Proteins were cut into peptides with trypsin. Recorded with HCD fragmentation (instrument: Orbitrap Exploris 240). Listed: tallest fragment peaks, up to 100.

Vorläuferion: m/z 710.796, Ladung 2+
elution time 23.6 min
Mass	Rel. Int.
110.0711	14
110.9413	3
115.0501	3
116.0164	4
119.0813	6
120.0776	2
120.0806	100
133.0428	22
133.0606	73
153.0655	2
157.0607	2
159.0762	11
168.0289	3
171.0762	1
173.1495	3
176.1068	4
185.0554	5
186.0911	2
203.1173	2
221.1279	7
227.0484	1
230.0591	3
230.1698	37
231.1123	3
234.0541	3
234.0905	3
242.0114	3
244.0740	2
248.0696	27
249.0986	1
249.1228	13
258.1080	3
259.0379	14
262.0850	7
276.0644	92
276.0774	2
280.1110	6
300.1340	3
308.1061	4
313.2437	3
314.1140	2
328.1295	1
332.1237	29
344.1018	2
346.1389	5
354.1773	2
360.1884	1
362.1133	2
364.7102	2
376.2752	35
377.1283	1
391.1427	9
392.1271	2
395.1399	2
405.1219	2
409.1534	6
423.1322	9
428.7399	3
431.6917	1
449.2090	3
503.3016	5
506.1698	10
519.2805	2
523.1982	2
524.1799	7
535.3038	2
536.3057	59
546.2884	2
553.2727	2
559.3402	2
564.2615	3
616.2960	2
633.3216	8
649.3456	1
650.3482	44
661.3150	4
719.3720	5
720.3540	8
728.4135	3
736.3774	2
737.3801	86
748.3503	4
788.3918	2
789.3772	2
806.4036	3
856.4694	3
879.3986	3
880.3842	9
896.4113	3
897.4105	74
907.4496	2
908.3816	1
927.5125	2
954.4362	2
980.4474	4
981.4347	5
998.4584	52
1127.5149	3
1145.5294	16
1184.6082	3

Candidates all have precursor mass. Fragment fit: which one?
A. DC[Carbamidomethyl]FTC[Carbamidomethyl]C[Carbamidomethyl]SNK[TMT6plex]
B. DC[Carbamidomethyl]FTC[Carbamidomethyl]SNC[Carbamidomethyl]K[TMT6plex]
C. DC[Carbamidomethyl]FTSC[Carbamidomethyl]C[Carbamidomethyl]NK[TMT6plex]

DC[Carbamidomethyl]FTC[Carbamidomethyl]SNC[Carbamidomethyl]K[TMT6plex], choice B. Matched b and y ions stand at 9 for A, 11 for B and 9 for C.

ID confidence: high
Explained peaks: imm. F at 120.08, imm. C(cam) at 133.04, internal FT-CO at 221.13, tag ion at 230.17, internal FT-H2O at 231.11, internal TC[Carbamidomethyl]-CO at 234.09, internal TC[Carbamidomethyl]-H2O at 244.07, a2 at 248.07, internal FT at 249.12, internal TC[Carbamidomethyl] at 262.09, b2 at 276.06, internal C[Carbamidomethyl]F-CO at 280.11, internal C[Carbamidomethyl]F at 308.11, internal C[Carbamidomethyl]SN-H2O at 344.10, y4-H2O²⁺ at 360.19, internal C[Carbamidomethyl]SN at 362.11, y1 at 376.28, internal C[Carbamidomethyl]FT-H2O at 391.14, a3 at 395.14, b3-H2O at 405.12, internal C[Carbamidomethyl]FT at 409.15, b3 at 423.13, y5²⁺ at 449.21, b4-H2O at 506.17, y2-NH3 at 519.28, b4 at 524.18, y2 at 536.31, y7-H2O²⁺ at 564.26, y3-NH3 at 633.32, y3 at 650.35, y4-H2O at 719.37, y4-NH3 at 720.35, y4 at 737.38, y5-H2O at 879.40, y5-NH3 at 880.38, y5 at 897.41, y6-H2O at 980.45, y6-NH3 at 981.43, y6 at 998.46, y7-H2O at 1127.51, y7 at 1145.53